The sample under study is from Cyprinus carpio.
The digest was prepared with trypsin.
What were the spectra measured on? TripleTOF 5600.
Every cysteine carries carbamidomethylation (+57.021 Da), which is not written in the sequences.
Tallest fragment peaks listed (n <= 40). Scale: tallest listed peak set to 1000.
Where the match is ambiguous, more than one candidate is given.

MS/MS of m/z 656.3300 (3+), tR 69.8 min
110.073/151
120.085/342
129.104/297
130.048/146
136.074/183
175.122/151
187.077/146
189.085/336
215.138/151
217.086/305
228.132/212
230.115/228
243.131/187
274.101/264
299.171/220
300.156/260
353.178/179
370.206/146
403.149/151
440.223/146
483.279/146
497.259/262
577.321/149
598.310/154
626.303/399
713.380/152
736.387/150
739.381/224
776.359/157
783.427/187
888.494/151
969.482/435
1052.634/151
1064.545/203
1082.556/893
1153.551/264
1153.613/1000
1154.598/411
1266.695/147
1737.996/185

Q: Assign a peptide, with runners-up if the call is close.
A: {"SEGEIANIALETLEGHQR": "99%"}

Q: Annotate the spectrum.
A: y_10 1153.613, y_9 1082.556, y_8 969.482, y_5 626.303, a_2 189.085, b_2 217.086, b_3 274.101, y_4 497.259, int GEI 300.156, y_6 739.381, int IAN 299.171, y_9-H2O 1064.545, immonium H 110.073, y_1 175.122, int TL 215.138, b_4 403.149, y_11 1266.695, y_6²⁺ 370.206

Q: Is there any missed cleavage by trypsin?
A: None were missed.